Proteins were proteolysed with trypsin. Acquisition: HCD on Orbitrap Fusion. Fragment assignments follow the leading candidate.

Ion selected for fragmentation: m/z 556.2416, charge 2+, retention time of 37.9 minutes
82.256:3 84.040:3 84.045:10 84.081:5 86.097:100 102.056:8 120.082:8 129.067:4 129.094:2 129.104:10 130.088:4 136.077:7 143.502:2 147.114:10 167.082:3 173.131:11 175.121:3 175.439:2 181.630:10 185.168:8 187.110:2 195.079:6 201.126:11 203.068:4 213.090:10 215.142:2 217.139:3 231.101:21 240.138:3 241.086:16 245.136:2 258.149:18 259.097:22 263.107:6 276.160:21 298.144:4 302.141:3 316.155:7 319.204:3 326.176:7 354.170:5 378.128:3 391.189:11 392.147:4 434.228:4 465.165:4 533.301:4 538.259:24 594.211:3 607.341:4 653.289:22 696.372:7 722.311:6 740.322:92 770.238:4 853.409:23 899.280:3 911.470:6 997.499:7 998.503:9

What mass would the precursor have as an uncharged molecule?
Evaluating 2 × (m/z − 1.00728) gives 1110.469 Da.

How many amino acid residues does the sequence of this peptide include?
9 amino acid residues.

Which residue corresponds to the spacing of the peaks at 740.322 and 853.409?
The gap is 113.087, which matches leucine or isoleucine (L/I), residue mass 113.084.

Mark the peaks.
y1 147.11, y2 276.16, y3 391.19, y4 538.26, y5 653.29, y6 740.32, y7 853.41, b2 259.10, y1-H2O 129.10, y1-NH3 130.09, y2-H2O 258.15, y6-H2O 722.31, b2-H2O 241.09, b3-H2O 354.17, a1 102.06, a2 231.10, internal-IS-CO 173.13, internal-IS 201.13, internal-SD 203.07, internal-DF 263.11, internal-ISD-H2O 298.14, internal-ISD 316.16, imm E-H2O 84.05, imm K-NH3 84.08, imm L/I 86.10, imm F 120.08

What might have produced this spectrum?
EEISDFDEK (confident, 99%)